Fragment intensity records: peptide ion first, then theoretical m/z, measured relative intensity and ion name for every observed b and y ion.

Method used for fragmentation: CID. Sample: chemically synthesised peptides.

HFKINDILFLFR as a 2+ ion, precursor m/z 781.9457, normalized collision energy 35
285.135[36] = b2
322.187[3] = y2
378.195[4] = b6^2
404.758[3] = y6^2
413.230[11] = b3
435.271[7] = y3
462.271[2] = y7^2
491.279[1] = b8^2
519.293[2] = y8^2
526.314[8] = b4
564.814[1] = b9^2
575.835[6] = y9^2
582.340[15] = y4
621.356[4] = b10^2
640.357[36] = b5
694.890[9] = b11^2
695.424[23] = y5
713.416[68] = y11^2
755.383[32] = b6
808.508[38] = y6
868.468[14] = b7
923.535[11] = y7
981.552[14] = b8
1037.578[70] = y8
1128.620[8] = b9
1150.662[73] = y9
1241.704[4] = b10
1278.757[100] = y10
1388.772[10] = b11
1425.825[6] = y11

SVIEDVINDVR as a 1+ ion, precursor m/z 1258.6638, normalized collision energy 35
389.214[2] = y3
429.234[1] = b4
503.257[1] = y4
544.261[3] = b5
616.341[3] = y5
643.330[5] = b6
715.410[100] = y6
756.414[2] = b7
830.437[30] = y7
959.479[2] = y8
985.484[3] = b9
1072.563[4] = y9

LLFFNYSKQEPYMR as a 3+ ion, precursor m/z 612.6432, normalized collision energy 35
227.175[5] = b2
283.641[2] = y4^2
374.244[1] = b3
469.223[1] = y3
507.276[3] = b8^2
519.755[2] = y8^2
521.312[9] = b4
566.276[13] = y4
571.306[2] = b9^2
635.355[7] = b5
658.309[5] = y10^2
695.318[1] = y5
731.843[13] = y11^2
798.419[1] = b6
805.377[100] = y12^2
823.377[2] = y6
861.919[5] = y13^2

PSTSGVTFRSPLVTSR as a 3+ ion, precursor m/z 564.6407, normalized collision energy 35
185.092[4] = b2
286.140[2] = b3
336.706[3] = y6^2
363.199[1] = y3
373.172[2] = b4
458.272[2] = y8^2
462.267[2] = y4
467.243[2] = b9^2
510.759[2] = b10^2
529.262[3] = b6
531.806[6] = y9^2
559.285[1] = b11^2
575.351[1] = y5
582.330[17] = y10^2
631.864[14] = y11^2
660.375[22] = y12^2
672.404[3] = y6
703.891[32] = y13^2
715.886[3] = b14^2
754.415[100] = y14^2
759.436[8] = y7
797.931[53] = y15^2

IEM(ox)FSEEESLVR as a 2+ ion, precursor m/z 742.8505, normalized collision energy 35
243.134[7] = b2
274.187[14] = y2
387.271[12] = y3
390.169[19] = b3
474.303[39] = y4
474.735[9] = y8^2
537.238[13] = b4
603.346[27] = y5
621.787[100] = y10^2
624.270[10] = b5
686.308[14] = y11^2
732.389[41] = y6
753.312[5] = b6
861.431[41] = y7
882.355[10] = b7
948.463[76] = y8
1011.398[17] = b8
1095.532[61] = y9
1098.430[8] = b9
1211.514[9] = b10
1242.567[29] = y10
1310.582[16] = b11

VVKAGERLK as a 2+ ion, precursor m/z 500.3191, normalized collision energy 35
147.113[6] = y1
199.144[6] = b2
228.152[4] = b5^2
260.197[2] = y2
327.239[9] = b3
337.203[8] = y6^2
370.724[5] = b7^2
398.276[30] = b4
401.251[100] = y7^2
416.298[9] = y3
427.266[8] = b8^2
450.785[34] = y8^2
455.298[6] = b5
545.341[16] = y4
584.340[10] = b6
602.362[34] = y5
673.399[66] = y6
740.441[3] = b7
801.494[23] = y7
853.525[19] = b8
900.562[2] = y8

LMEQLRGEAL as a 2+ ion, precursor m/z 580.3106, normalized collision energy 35
203.139[14] = y2
245.132[16] = b2
374.174[7] = b3
389.203[11] = y4
414.723[2] = b7^2
458.248[16] = y8^2
479.245[11] = b8^2
502.233[8] = b4
514.763[100] = b9^2
523.769[29] = y9^2
545.304[24] = y5
615.317[9] = b5
658.388[16] = y6
771.418[20] = b6
786.447[14] = y7
828.440[3] = b7
915.489[52] = y8
957.482[38] = b8
1028.519[11] = b9
1046.530[3] = y9

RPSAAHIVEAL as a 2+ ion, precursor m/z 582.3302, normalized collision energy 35
203.139[1] = y2
254.161[1] = b2
310.667[9] = b6^2
332.182[2] = y3
367.209[18] = b7^2
416.743[22] = b8^2
431.250[2] = y4
481.264[78] = b9^2
483.267[3] = b5
516.783[100] = b10^2
544.334[1] = y5
620.326[10] = b6
681.393[1] = y6
733.410[15] = b7
832.479[15] = b8

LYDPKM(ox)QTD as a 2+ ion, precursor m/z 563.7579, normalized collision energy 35
235.092[7] = y2
277.155[41] = b2
363.151[2] = y3
368.171[2] = y6^2
392.182[65] = b3
425.684[17] = y7^2
489.234[3] = b4
497.239[44] = b8^2
507.216[26] = y8^2
510.186[4] = y4
617.329[2] = b5
638.281[3] = y5
735.334[100] = y6
764.365[3] = b6
850.361[98] = y7
892.423[10] = b7
1013.424[2] = y8

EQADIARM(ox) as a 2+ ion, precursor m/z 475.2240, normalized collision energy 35
166.053[18] = y1
258.108[7] = b2
311.155[12] = y5^2
322.154[30] = y2
329.146[2] = b3
346.673[4] = y6^2
393.191[100] = y3
410.703[6] = y7^2
444.173[17] = b4
506.276[22] = y4
557.257[3] = b5
621.302[21] = y5
628.294[5] = b6
692.340[21] = y6
784.395[10] = b7

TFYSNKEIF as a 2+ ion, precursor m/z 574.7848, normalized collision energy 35
166.086[11] = y1
249.123[24] = b2
279.170[9] = y2
371.182[1] = b6^2
412.187[7] = b3
435.703[10] = b7^2
450.727[6] = y7^2
492.245[31] = b8^2
499.219[2] = b4
524.261[2] = y8^2
536.308[2] = y4
613.262[1] = b5
650.351[5] = y5
737.383[18] = y6
741.357[3] = b6
870.399[38] = b7
900.446[64] = y7
983.483[100] = b8